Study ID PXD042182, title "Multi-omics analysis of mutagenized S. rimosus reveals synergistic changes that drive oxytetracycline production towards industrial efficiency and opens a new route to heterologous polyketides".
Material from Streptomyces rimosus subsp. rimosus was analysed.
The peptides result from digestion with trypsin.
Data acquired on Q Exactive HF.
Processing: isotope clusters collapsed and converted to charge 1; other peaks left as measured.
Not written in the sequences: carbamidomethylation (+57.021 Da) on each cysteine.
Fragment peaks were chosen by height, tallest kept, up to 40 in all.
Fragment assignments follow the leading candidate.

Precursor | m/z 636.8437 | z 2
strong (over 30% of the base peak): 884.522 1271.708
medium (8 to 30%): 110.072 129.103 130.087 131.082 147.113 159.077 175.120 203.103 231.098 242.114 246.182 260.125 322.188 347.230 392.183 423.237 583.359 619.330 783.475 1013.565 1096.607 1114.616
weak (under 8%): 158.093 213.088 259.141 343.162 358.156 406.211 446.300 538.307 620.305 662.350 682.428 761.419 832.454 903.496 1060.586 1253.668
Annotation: 110.072 -> Imm-H | 129.103 -> y1-H2O | 130.087 -> y1-NH3 | 131.082 -> a2 | 147.113 -> y1 | 159.077 -> b2 | 203.103 -> int. TT | 213.088 -> int. TE-H2O | 231.098 -> int. TE | 242.114 -> b3-H2O | 246.182 -> y2 | 260.125 -> b3 | 347.230 -> y3 | 446.300 -> y4 | 583.359 -> y5 | 682.428 -> y6 | 783.475 -> y7 | 884.522 -> y8 | 1013.565 -> y9 | 1096.607 -> y10-H2O | 1114.616 -> y10
Best hit: SATETTVHVTVK (99%)
Monoisotopic mass: 1271.6721 Da; Precursor error: +0.6 ppm; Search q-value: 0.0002; Protein: tRNA threonylcarbamoyladenosine biosynthesis protein TsaE (tsaE, A0ABY3Z487); Protein's organism: Streptomyces rimosus; Precursor neutral mass: 1271.673 Da